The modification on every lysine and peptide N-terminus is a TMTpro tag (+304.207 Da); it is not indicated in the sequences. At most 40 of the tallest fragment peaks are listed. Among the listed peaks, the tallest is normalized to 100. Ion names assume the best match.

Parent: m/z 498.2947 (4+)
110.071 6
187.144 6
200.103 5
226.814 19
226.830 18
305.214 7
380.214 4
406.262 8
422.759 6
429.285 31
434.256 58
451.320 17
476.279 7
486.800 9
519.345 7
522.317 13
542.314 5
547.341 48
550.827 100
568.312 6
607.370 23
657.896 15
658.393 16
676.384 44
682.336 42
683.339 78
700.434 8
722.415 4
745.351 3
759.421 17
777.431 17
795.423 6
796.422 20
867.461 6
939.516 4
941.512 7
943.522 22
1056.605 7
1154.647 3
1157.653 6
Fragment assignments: y4^2+ at 429.285 | y5^2+ +D at 486.800 | y6^2+ +A at 522.317 | y7^2+ +G at 550.827 | y8^2+ +L at 607.370 | y9^2+ +T at 657.896 | y10^2+ +E at 722.415 | b1 +E at 434.256 | b2 +L at 547.341 | b3 +E at 676.384 | b4 +T at 777.431 | y7-NH3^2+ at 542.314 | b4-H2O at 759.421 | a1 at 406.262 | a2 at 519.345 | imm. H at 110.071 | cleaved tag at 305.214 | y9^2+ iso1 at 658.393
Proposed peptides: {"ELETLGADLHKR": "99%"}
Precursor mass error: -0.4 ppm
Matched intensity: 59%
Backbone bonds with an ion: 8 of 11
Species: Bdellovibrio bacteriovorus
Measured neutral mass: 1989.150 Da
Residues whose order the peaks leave open: L9-R12

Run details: The sample was sourced from Bdellovibrio bacteriovorus HD100. Sample conditions: strain: HD100 and K-12 MG1655; material: cell pellet; genotype: wild type; medium: Ca/HEPES buffer. Peptides were generated by digestion with trypsin. Spectra were acquired on Orbitrap Fusion Lumos.